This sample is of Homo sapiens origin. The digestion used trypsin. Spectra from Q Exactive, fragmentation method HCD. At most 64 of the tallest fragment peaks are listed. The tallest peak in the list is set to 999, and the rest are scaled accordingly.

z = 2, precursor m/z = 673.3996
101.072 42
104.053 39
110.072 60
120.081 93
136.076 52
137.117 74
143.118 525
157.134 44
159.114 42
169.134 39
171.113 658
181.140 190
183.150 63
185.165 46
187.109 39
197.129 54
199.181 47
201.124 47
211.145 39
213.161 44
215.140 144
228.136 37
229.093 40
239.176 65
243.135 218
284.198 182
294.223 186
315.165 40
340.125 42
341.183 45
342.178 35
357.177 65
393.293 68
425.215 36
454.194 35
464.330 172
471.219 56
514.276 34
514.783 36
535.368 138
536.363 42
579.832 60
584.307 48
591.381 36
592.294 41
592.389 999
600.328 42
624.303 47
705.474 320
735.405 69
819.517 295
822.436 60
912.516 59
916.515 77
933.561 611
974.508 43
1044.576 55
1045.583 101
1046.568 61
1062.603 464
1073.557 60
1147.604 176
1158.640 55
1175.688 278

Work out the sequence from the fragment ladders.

The precursor ion (m/z 673.3996, charge 2+) has a neutral mass of 1344.785 Da.

y series from the C-terminal end, starting value H2O + H+ (19.018):
y1 181.140: +162.122 = R(+6.02)
y2 294.223: +113.083 = L/I
y3 393.293: +99.070 = V
y4 464.330: +71.037 = A
y5 535.368: +71.038 = A
y6 592.389: +57.021 = G
y7 705.474: +113.085 = L/I
y8 819.517: +114.043 = N
y9 933.561: +114.044 = N
y10 1062.603: +129.042 = E
y11 1175.688: +113.085 = L/I
From the last y ion to the whole peptide (MH+): 170.10 = a gap (could be A + V, or G + L/I, in either order)

Reading the b ions from the N-terminus, with a proton (1.007) as the start:
b2 171.113: +170.106 = a gap (could be A + V, or G + L/I, in either order)
b3 284.198: +113.085 = L/I

These steps get as far as [gap 170.106]LENNLGAAVLR[+6.0201], leaving the gaps open. L is written for L/I.

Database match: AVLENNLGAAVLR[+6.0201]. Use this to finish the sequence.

Gap 170.106 -> AV (170.106)
Calculated mass 1344.782 Da; observed 1344.785 Da.

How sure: 99%
Peak identities: {"y1": 181.140, "y2": 294.223, "y3": 393.293, "y4": 464.330, "y5": 535.368, "y6": 592.389, "y7": 705.474, "y8": 819.517, "y9": 933.561, "y10": 1062.603, "y11": 1175.688, "b2": 171.113, "b3": 284.198, "y10-NH3": 1045.583, "y11-NH3 2+": 579.832, "b6-NH3": 624.303, "a2": 143.118, "internal VL-CO": 185.165, "internal VL": 213.161, "internal LE-CO": 215.140, "internal NL": 228.136, "internal NN": 229.093, "internal LE": 243.135, "internal NNL": 342.178, "internal LEN": 357.177, "internal LENN": 471.219}